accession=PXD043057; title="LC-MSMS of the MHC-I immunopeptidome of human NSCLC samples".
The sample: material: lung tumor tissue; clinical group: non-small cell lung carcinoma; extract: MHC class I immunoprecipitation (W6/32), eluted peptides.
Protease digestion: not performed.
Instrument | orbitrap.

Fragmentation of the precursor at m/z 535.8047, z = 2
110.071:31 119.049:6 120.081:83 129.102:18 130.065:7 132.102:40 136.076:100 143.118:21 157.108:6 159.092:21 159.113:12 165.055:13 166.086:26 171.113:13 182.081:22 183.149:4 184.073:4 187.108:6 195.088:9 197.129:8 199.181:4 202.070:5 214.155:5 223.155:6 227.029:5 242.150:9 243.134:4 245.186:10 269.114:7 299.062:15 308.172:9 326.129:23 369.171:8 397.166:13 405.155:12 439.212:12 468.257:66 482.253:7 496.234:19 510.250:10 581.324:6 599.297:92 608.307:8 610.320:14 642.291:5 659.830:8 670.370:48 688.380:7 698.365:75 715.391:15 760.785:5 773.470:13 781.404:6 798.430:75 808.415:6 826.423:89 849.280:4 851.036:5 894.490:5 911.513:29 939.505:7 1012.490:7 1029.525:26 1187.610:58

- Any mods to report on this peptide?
  No.

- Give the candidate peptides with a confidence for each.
  RPVDMVQLL
Certainty: 99%
Competing matches: none

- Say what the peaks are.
  y1 132.102 | y2 245.186 | b4 468.257 | b5 599.297 | a6 670.370 | b6 698.365 | a7 798.430 | b7-H2O 808.415 | b7 826.423 | a8 911.513 | b8 939.505

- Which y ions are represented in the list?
  y1 and y2.